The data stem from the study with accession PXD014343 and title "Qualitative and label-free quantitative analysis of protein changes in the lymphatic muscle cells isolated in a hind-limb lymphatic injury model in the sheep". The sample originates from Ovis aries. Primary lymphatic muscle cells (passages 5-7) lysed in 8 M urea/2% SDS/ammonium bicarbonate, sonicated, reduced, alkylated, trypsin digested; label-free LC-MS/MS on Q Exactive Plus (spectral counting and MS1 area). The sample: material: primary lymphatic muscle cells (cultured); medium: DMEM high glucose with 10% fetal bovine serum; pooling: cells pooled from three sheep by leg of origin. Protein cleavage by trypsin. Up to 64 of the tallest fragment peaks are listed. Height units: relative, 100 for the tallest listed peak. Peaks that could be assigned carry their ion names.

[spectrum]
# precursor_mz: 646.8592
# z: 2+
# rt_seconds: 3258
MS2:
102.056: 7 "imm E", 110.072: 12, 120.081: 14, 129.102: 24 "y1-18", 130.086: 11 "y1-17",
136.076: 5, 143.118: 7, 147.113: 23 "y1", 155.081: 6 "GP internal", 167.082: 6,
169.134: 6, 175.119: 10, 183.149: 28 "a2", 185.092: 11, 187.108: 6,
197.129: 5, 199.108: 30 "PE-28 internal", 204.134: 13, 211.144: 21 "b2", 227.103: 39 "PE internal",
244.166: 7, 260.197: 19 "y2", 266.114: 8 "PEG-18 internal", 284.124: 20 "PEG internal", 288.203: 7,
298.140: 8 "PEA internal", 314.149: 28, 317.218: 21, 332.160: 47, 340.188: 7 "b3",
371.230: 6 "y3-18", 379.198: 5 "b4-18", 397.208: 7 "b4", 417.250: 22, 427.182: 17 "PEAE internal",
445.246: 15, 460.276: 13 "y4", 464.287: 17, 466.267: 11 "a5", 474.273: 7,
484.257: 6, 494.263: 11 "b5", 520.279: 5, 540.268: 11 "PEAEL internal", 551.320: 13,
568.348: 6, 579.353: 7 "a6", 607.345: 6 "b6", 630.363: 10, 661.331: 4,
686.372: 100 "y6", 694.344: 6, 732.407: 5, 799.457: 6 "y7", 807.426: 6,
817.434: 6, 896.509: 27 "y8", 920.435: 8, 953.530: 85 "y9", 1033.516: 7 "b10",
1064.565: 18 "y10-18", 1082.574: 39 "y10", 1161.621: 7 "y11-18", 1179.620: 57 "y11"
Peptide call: LPEGPLPEAELK
Est. probability: 99%
Elemental formula: C59H97N13O19
Calculated mass: 1291.7024 Da
Precursor mass error: +1.1 ppm
Matched intensity: 67%
Species: Ovis aries
Measured neutral mass: 1291.704 Da
Order not fixed by the main ion series: P7-E8, A9-E10